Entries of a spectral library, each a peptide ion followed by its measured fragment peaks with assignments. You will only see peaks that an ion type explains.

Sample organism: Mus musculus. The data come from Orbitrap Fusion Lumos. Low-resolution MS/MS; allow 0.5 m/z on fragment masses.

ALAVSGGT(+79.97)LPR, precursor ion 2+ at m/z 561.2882
(669.30,100) = y7-H3PO4
(185.08,74) = b2
(157.06,45) = a2
(256.15,44) = b3
(582.35,26) = y6-H3PO4
(768.30,24) = y8-H3PO4
(468.17,20) = y4-H3PO4
(272.12,17) = y2
(167.08,17) = b2-H2O
(566.24,17) = y4
(525.22,15) = y5-H3PO4
(327.23,10) = a4
(255.11,10) = y2-NH3
(368.17,10) = y3-NH3
(175.11,9) = y1
(680.32,9) = y6
Estimated confidence: 0.98